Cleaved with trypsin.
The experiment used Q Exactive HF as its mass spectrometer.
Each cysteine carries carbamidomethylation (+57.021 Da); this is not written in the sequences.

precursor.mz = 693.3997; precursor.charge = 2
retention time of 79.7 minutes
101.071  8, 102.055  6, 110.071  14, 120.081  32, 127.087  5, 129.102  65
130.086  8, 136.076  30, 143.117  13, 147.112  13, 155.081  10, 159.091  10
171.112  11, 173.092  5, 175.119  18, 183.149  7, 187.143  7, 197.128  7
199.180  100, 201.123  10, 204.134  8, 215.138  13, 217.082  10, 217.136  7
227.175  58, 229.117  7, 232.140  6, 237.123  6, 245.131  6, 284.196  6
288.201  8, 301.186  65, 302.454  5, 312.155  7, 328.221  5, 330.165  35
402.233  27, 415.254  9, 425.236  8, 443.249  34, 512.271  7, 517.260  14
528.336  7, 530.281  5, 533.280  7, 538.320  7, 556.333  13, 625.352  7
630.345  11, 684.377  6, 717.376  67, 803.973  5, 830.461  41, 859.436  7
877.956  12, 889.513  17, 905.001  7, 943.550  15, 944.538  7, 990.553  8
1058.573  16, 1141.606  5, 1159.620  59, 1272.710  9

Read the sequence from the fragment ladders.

Given a precursor m/z of 693.3997 and a charge of 2+, the neutral mass equals 1384.785 Da.

The y ladder begins at 19.018 (water plus a proton) and is read from the C-terminus:
y1 147.112: +128.094 = K
y2 204.134: +57.022 = G
y3 301.186: +97.052 = P
y4 402.233: +101.047 = T
y5 517.260: +115.027 = D
y6 630.345: +113.085 = L/I
y7 717.376: +87.031 = S
y8 830.461: +113.085 = L/I
y9 943.550: +113.089 = L/I
y10 1058.573: +115.023 = D
y11 1159.620: +101.047 = T
y12 1272.710: +113.090 = L/I
From the end of the y ladder to the whole peptide (MH+): 113.08 = L/I

b series, reading in from the N-terminus, initial value a proton (1.007):
b2 227.175: +226.168 = perhaps L/I + L/I
b3 328.221: +101.046 = T
b4 443.249: +115.028 = D
b5 556.333: +113.084 = L/I

Record: peptide ILTDLISLDTPGK, matched; mass 1384.781 Da, calculated. The masses do not tell L from I, so that choice is not read from the ladders.

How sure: almost certain, 99%
What each peak is:
199.180,a2
717.376,y7
129.102,y1-H2O
301.186,y3
1159.620,y11
227.175,b2
830.461,y8
330.165,int. LTD
443.249,b4
402.233,y4
1058.573,y10
943.550,y9
517.260,y5
215.138,int. LT
556.333,b5
147.112,y1
630.345,y6
155.081,int. PG
201.123,int. IS
217.082,int. TD
415.254,a4
1272.710,y12
130.086,y1-NH3
425.236,b4-H2O
204.134,y2
312.155,int. LTD-H2O
528.336,a5
538.320,b5-H2O
197.128,int. LT-H2O
229.117,int. DL
187.143,int. LT-CO
1141.606,y11-H2O
328.221,b3
127.087,int. PG-CO